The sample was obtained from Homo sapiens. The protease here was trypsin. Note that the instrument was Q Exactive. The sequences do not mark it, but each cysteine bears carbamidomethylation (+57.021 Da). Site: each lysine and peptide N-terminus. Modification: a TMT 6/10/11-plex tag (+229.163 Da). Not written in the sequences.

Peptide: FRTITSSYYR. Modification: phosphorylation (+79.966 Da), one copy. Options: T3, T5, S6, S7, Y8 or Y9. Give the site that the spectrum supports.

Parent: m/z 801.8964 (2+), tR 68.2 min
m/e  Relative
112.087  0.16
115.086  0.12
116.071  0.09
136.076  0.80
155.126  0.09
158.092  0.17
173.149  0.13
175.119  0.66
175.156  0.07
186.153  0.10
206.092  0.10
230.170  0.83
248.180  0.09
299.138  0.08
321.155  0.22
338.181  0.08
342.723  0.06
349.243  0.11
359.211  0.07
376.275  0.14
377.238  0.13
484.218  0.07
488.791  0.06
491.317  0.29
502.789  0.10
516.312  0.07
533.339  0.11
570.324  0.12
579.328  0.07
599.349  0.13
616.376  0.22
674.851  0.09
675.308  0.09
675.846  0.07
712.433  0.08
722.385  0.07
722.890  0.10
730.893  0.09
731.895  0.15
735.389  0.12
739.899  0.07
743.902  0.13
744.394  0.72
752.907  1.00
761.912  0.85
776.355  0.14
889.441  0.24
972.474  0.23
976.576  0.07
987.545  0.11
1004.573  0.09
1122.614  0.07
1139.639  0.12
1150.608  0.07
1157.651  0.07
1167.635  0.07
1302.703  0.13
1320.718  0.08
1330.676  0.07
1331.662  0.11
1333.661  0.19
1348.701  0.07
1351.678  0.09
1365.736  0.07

The residue carrying it is T3: FRT[+79.9663]ITSSYYR. T3 accounts for y6 at 776.355 and y7 at 889.441, which T5 cannot do. Checked against y5 at 675.308, y6 at 776.355 and y7 at 889.441: T3 fits, no fit for S6. The site that agrees with y5 at 675.308, y6 at 776.355 and y7 at 889.441 is T3 and not S7.

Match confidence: almost certain
Labelled peaks: 112.087: R-17 immonium, 136.076: Y immonium, 158.092: y1-17, 175.119: y1, 230.170: whole tag, 321.155: y2-17, 338.181: y2, 349.243: a1, 377.238: b1, 484.218: y3-17, 502.789: b7-98^2+, 516.312: b2-17, 533.339: b2, 616.376: b3-98, 675.308: y5, 752.907: precursor-98^2+, 776.355: y6, 889.441: y7, 972.474: y8-98, 1004.573: b7-98, 1167.635: b8-98